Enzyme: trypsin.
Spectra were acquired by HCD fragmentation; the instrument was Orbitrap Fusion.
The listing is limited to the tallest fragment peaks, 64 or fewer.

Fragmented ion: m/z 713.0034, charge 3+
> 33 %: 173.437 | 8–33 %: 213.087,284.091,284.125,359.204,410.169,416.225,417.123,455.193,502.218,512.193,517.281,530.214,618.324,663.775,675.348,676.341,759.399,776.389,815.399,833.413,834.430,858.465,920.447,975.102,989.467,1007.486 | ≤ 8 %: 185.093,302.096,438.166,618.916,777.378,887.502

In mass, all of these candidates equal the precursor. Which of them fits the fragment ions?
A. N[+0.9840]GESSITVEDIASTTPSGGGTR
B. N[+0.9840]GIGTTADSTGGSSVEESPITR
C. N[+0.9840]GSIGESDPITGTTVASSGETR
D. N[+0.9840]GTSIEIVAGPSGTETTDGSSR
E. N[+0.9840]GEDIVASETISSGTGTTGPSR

E fits best.

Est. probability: 98%
Assigned peaks: internal PS at 185.093, b3-H2O at 284.091, b3 at 302.096, y3 at 359.204, y4 at 416.225, b4 at 417.123, a5 at 502.218, b5-H2O at 512.193, y5 at 517.281, b5 at 530.214, y6 at 618.324, y7 at 675.348, y8 at 776.389, y9-H2O at 815.399, y9 at 833.413, y10 at 920.447, y11-H2O at 989.467, y11 at 1007.486